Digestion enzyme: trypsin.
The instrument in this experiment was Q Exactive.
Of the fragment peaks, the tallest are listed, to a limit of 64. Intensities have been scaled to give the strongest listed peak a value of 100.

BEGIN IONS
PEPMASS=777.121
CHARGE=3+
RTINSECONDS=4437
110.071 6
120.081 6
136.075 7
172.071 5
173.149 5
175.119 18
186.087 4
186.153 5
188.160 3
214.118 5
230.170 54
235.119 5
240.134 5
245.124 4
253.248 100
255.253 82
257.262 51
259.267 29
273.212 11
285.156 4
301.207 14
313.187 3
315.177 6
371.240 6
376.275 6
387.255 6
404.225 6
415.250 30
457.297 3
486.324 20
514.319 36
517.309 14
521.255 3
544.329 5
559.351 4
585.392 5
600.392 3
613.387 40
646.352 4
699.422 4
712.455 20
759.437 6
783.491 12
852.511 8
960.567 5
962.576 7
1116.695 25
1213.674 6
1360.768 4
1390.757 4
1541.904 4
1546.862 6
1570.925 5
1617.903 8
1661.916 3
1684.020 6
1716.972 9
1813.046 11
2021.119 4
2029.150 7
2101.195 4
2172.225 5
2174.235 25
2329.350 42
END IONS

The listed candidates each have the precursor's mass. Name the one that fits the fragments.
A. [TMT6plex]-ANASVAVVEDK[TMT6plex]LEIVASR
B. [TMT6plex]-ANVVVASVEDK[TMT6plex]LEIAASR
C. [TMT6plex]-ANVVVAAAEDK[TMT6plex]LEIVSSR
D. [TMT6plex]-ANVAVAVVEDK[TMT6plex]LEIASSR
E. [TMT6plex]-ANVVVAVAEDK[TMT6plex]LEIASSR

[TMT6plex]-ANVVVASVEDK[TMT6plex]LEIAASR, labeled B. A count of matched b and y ions gives 4 for A, 20 for B, 11 for C, 5 for D and 11 for E.

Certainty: 99%
Assignments: y1 (175.119), y4 (404.225), y5 (517.309), y6 (646.352), y7 (759.437), y8 (1116.695), y10 (1360.768), y12 (1546.862), y13 (1617.903), y14 (1716.972), y17 (2029.150), b1 (301.207), b2 (415.250), b3 (514.319), b4 (613.387), b5 (712.455), b6 (783.491), b11 (1570.925), b12 (1684.020), b13 (1813.046), y2-NH3 (245.124), y3-H2O (315.177), b7-H2O (852.511), a1 (273.212), a2 (387.255), a3 (486.324), a4 (585.392), prec (2329.350), int NVV (313.187), int K[TMT6plex]LE (600.392), tag ion (230.170)